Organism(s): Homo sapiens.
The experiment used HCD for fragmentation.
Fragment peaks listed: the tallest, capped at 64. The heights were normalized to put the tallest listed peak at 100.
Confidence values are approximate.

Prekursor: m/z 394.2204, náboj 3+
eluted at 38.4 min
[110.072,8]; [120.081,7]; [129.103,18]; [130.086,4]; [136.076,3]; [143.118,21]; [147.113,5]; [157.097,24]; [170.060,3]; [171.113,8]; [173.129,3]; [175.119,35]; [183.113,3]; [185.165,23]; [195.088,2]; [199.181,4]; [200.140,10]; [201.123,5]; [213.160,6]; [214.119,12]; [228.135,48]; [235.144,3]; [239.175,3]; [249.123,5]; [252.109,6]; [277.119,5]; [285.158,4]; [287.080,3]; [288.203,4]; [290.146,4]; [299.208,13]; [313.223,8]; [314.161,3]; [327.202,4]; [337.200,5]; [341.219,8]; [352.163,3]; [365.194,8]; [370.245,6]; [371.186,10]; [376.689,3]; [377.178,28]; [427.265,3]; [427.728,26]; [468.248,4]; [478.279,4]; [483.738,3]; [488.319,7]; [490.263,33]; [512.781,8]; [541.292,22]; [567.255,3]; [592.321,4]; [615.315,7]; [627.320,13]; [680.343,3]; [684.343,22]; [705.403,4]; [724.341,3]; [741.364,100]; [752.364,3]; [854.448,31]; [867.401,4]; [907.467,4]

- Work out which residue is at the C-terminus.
  Arginine, written R.

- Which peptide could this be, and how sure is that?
  VGGILGGHLSDR
Confidence in the match: 99%

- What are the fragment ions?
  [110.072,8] [immonium H]; [120.081,7] [unknown]; [129.103,18] [a2]; [130.086,4] [unknown]; [136.076,3] [unknown]; [143.118,21] [internal GI-CO]; [147.113,5] [unknown]; [157.097,24] [b2]; [170.060,3] [unknown]; [171.113,8] [internal GI]; [173.129,3] [internal LS-CO]; [175.119,35] [y1]; [183.113,3] [internal LS-H2O]; [185.165,23] [unknown]; [195.088,2] [internal GH]; [199.181,4] [unknown]; [200.140,10] [unknown]; [201.123,5] [internal LS]; [213.160,6] [unknown]; [214.119,12] [b3]; [228.135,48] [internal GGI]; [235.144,3] [unknown]; [239.175,3] [unknown]; [249.123,5] [unknown]; [252.109,6] [internal GGH]; [277.119,5] [unknown]; [285.158,4] [unknown]; [287.080,3] [unknown]; [288.203,4] [unknown]; [290.146,4] [y2]; [299.208,13] [a4]; [313.223,8] [unknown]; [314.161,3] [y5(2+)]; [327.202,4] [b4]; [337.200,5] [unknown]; [341.219,8] [internal GGIL]; [352.163,3] [unknown]; [365.194,8] [internal LGGH]; [370.245,6] [unknown]; [371.186,10] [y7(2+)]; [376.689,3] [unknown]; [377.178,28] [y3]; [427.265,3] [unknown]; [427.728,26] [y8(2+)]; [468.248,4] [unknown]; [478.279,4] [unknown]; [483.738,3] [unknown]; [488.319,7] [unknown]; [490.263,33] [y4]; [512.781,8] [y10(2+)]; [541.292,22] [y11(2+)]; [567.255,3] [unknown]; [592.321,4] [unknown]; [615.315,7] [unknown]; [627.320,13] [y5]; [680.343,3] [unknown]; [684.343,22] [y6]; [705.403,4] [unknown]; [724.341,3] [y7-NH3]; [741.364,100] [y7]; [752.364,3] [unknown]; [854.448,31] [y8]; [867.401,4] [unknown]; [907.467,4] [unknown]

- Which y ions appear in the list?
  y1, y2, y3, y4, y5, y6, y7, y8, y10 and y11.

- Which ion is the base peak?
  That's y7 at m/z 741.364, in other words the last 7 residues (GGHLSDR), charge 1+.

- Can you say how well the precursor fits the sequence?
  Computed m/z 394.2193, giving +2.8 ppm error.

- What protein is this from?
  Organic anion transporter 7 (SLC22A9, Q8IVM8), residues 158 to 169.